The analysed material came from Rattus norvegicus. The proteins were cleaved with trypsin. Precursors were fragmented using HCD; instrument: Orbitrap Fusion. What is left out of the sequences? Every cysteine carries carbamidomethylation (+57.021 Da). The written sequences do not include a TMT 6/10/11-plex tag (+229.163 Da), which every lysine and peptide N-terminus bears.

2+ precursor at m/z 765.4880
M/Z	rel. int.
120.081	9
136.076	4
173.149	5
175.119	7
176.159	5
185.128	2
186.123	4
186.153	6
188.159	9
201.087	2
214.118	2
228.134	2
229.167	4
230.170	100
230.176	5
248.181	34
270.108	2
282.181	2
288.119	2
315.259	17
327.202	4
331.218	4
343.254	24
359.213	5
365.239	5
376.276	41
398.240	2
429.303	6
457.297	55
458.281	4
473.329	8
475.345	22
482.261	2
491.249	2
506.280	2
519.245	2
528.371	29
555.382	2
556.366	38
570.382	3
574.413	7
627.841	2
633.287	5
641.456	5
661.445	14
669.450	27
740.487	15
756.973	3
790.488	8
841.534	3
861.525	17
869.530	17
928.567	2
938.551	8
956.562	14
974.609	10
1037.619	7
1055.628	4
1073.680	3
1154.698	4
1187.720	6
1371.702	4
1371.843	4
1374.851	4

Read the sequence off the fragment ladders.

The neutral mass is 1528.961 Da for the 2+ precursor at m/z 765.4880.

y ions: C-terminus first, starting mass water plus a proton (19.018):
y1 376.276: +357.258 = K(+229.16)
y2 475.345: +99.069 = V
y3 574.413: +99.068 = V
y4 661.445: +87.032 = S
y5 790.488: +129.043 = E
y6 861.525: +71.037 = A
y7 974.609: +113.084 = L/I
y8 1073.680: +99.071 = V
y9 1187.720: +114.040 = N
From the final y ion to the full peptide (MH+): 342.25 = L/I with the terminal +229.16

The b series goes from the N-terminus, and its starting value is a proton (1.007):
b1 343.254: +342.247 = L/I with the terminal +229.16
b2 457.297: +114.043 = N
b3 556.366: +99.069 = V
b4 669.450: +113.084 = L/I
b5 740.487: +71.037 = A
b6 869.530: +129.043 = E
b7 956.562: +87.032 = S
b8 1055.628: +99.066 = V
b9 1154.698: +99.070 = V
From the last b ion up to MH+ less water: 357.26 = K(+229.16)

matched_peptide = LNVIAESVVK; calculated_mass = 1528.959 Da. Caveat: nothing in these steps tells L from I.

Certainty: 99%
Matched peaks: 376.276 -> y1 +K, 475.345 -> y2 +V, 574.413 -> y3 +V, 661.445 -> y4 +S, 790.488 -> y5 +E, 861.525 -> y6 +A, 974.609 -> y7 +I, 1073.680 -> y8 +V, 1187.720 -> y9 +N, 343.254 -> b1 +L, 457.297 -> b2 +N, 556.366 -> b3 +V, 669.450 -> b4 +I, 740.487 -> b5 +A, 869.530 -> b6 +E, 956.562 -> b7 +S, 1055.628 -> b8 +V, 1154.698 -> b9 +V, 938.551 -> b7-H2O, 1037.619 -> b8-H2O, 315.259 -> a1, 429.303 -> a2, 528.371 -> a3, 641.456 -> a4, 841.534 -> a6, 928.567 -> a7, 756.973 -> parent-NH3++, 185.128 -> int(IA), 186.123 -> int(NV-CO), 201.087 -> int(AE), 214.118 -> int(NV), 270.108 -> int(AES-H2O), 288.119 -> int(AES), 327.202 -> int(NVI), 398.240 -> int(NVIA), 230.170 -> intact tag